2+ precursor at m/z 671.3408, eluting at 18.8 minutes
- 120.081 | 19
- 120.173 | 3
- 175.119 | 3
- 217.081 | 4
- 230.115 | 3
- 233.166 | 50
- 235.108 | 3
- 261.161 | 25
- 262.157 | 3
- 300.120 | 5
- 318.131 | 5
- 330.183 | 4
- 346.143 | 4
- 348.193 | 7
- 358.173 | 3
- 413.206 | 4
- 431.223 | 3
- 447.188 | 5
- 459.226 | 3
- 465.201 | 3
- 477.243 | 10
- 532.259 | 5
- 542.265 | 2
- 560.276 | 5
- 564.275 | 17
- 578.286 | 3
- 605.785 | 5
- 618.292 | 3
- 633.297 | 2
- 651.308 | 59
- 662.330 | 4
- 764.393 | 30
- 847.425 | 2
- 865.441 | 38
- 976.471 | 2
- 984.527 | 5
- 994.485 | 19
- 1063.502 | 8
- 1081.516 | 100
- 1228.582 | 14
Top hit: IFSETLSSSQSR
Match probability: 0.99
Next best: none
Monoisotopic mass: 1340.6572 Da; Cleavages seen: 8 of 11; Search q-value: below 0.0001; Protein's organism: Nitratidesulfovibrio vulgaris
Fragment matches:
* 120.081 = Imm-F
* 175.119 = y1
* 217.081 = int(SE)
* 233.166 = a2
* 235.108 = int(FS)
* 261.161 = b2
* 300.120 = int(SET-H2O)
* 318.131 = int(SET)
* 330.183 = b3-H2O
* 348.193 = b3
* 459.226 = b4-H2O
* 465.201 = int(FSET)
* 532.259 = y10-H2O++
* 560.276 = b5-H2O
* 564.275 = y5
* 578.286 = b5
* 605.785 = y11-H2O++
* 633.297 = y6-H2O
* 651.308 = y6
* 662.330 = p-H2O++
* 764.393 = y7
* 847.425 = b8-H2O
* 865.441 = b8
* 976.471 = y9-H2O
* 994.485 = y9
* 1063.502 = b10-NH3
* 1081.516 = y10
* 1228.582 = y11

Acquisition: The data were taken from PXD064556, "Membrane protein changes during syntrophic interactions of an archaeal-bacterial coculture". The study's record names Nitratidesulfovibrio vulgaris str. Hildenborough and Methanococcus maripaludis S2. The digestion used trypsin. Peptides were fragmented with HCD and the spectra were recorded on Orbitrap Exploris 480.